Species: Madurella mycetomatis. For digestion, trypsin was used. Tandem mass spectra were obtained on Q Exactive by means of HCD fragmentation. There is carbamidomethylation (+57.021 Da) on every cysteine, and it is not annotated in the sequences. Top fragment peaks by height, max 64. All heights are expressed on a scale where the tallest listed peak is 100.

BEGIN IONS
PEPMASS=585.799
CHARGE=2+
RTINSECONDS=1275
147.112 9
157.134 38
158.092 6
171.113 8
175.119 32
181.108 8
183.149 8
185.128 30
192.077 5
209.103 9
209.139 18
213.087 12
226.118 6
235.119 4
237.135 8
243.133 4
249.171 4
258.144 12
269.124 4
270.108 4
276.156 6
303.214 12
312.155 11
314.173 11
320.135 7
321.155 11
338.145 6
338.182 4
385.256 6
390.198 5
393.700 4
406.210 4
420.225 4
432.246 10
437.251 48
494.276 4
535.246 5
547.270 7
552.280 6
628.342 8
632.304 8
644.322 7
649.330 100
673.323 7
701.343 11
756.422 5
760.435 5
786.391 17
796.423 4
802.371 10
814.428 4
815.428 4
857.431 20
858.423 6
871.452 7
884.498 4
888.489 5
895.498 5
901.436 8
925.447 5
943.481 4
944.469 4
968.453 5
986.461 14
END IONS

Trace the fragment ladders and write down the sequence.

Precursor m/z 585.799 at 2+ works out to 1169.583 Da neutral mass.

y-ion series, C-terminus onward, starting at 19.018 (water plus a proton):
y1 175.119: +156.101 = R
y2 338.182: +163.063 = Y
y3 437.251: +99.069 = V
y4 552.280: +115.029 = D
y5 649.330: +97.050 = P
y6 786.391: +137.061 = H
y7 857.431: +71.040 = A
y8 986.461: +129.030 = E
Subtracting the last y ion from MH+: 184.13 = a mass that would fit A + L/I

Reading the b ions from the N-terminus, with a proton (1.007) as the start:
b2 185.128: +184.121 = a mass that would fit A + L/I
b3 314.173: +129.045 = E

Together the steps give [184.121 Da]EAHPDVYR, with each open stretch written as its mass.

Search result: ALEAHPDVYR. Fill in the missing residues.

- AL: calculated 184.121, observed 184.121
Whole peptide: calculated 1169.583 Da, measured 1169.583.

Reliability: 99%
Identified fragments:
157.134  a2
158.092  y1-NH3
175.119  y1
181.108  internal-AH-CO
185.128  b2
209.103  internal-AH
213.087  internal-PD
235.119  internal-HP
243.133  internal-LE
312.155  internal-PDV
314.173  b3
320.135  internal-EAH-H2O
321.155  y2-NH3
338.145  internal-EAH
338.182  y2
393.700  y6^2
420.225  y3-NH3
437.251  y3
535.246  y4-NH3
552.280  y4
632.304  y5-NH3
649.330  y5
786.391  y6
857.431  y7
968.453  y8-H2O
986.461  y8